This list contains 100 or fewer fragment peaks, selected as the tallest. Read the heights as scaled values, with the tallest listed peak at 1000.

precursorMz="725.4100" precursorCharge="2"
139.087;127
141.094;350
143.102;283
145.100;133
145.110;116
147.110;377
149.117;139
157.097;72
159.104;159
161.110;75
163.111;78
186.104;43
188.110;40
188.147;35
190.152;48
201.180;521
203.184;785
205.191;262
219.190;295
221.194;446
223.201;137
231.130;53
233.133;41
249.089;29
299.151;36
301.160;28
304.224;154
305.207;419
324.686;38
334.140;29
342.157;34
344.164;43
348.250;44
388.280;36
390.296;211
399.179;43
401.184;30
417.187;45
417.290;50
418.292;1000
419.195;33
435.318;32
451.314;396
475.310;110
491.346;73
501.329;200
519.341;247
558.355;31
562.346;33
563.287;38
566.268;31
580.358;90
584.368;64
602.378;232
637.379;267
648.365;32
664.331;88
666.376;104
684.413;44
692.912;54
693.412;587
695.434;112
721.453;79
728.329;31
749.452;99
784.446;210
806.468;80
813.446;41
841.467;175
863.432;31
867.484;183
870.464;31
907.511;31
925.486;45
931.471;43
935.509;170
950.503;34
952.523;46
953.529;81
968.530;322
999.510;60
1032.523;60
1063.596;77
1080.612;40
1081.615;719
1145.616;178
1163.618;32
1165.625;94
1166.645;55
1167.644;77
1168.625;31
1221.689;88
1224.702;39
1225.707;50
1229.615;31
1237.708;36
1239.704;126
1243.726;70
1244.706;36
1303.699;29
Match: (itraq8)-LTM(ox)FGEK(itraq8) (confidence 99%)
Elemental formula: C51[13C]14H108N14[15N]2O18S | Calculated monoisotopic mass: 1448.8159 Da | Intensity explained: 35% | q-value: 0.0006 | Precursor neutral mass: 1448.805 Da | Cleavage: one end was not made by the enzyme
What each peak is: b1 (418.292), precursor-64^2+ (693.412), y1 (451.314), y6-64 (968.530), y3 (637.379), b2 (519.341), b3-64 (602.378), a1 (390.296), y4 (784.446), b2-18 (501.329), y5-64 (867.484), b6-64 (935.509), b3 (666.376), y2 (580.358), b5-64 (806.468), a2 (491.346), y6 (1032.523), b6 (999.510), y5 (931.471), b4 (813.446), y2-18 (562.346), b3-18 (648.365), b5 (870.464), internal FGE (334.140)

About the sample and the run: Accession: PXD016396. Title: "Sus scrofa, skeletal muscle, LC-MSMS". Organism of origin: Sus scrofa domesticus. Sample details: run type: fraction series; strain: Duroc x Landrace x Large White crossbred; material: longissimus dorsi skeletal muscle; multiplexed diets: control (1.31% lysine), lysine deficiency (0.83% lysine), lysine rescue, pooled reference; fraction: 14. Peptides were generated by digestion with trypsin. Fragment spectra were generated by HCD and measured on Orbitrap Fusion.